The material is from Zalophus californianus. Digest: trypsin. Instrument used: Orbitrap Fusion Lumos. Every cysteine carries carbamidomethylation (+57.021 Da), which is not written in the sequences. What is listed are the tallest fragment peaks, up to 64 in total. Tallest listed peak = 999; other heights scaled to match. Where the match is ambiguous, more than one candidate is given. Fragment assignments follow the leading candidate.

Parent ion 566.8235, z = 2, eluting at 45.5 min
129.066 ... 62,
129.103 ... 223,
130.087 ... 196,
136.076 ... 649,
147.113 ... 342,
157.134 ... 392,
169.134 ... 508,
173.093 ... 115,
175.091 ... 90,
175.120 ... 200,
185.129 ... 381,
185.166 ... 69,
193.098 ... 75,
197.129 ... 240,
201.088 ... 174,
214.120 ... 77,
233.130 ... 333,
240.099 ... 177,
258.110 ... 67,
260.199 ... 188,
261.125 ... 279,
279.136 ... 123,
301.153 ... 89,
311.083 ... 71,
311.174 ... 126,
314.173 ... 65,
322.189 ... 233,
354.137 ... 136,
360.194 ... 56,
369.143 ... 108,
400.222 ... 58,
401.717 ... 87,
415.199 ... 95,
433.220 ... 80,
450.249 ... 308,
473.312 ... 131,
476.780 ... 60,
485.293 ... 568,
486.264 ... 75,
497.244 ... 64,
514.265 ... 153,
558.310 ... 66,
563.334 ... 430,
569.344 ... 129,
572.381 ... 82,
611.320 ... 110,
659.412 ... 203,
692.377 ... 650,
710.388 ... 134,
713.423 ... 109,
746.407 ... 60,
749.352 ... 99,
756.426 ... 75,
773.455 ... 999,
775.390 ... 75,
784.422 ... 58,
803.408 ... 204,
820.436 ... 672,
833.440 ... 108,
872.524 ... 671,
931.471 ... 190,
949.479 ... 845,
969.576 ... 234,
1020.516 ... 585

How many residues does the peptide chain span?
Residue count: 10.

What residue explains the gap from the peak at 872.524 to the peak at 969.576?
With a residue mass of 97.053, proline (P) matches the gap of 97.052.

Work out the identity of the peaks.
ion	m/z
y1-H2O	129.103
y1-NH3	130.087
Imm-Y	136.076
y1	147.113
a2	233.130
y2	260.199
b2	261.125
internal VNS	301.153
internal PVN	311.174
b3	360.194
internal VNSV	400.222
internal NSVN	415.199
y4	473.312
y9-NH3++	476.780
y9++	485.293
parent-NH3++	558.310
y5	572.381
internal PVNSVN	611.320
y6	659.412
y7-NH3	756.426
y7	773.455
y8	872.524
y9	969.576

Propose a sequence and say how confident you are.
1. YPVNSVNVLK	99%
Another precursor seems to contribute: LAEQELQFR, 2+, precursor 567.30. Ions: y1 175.120, b2 185.129, b3 314.173, y2 322.189, y3 450.249, y4 563.334, y5 692.377, y6 820.436, y7 949.479, y8 1020.516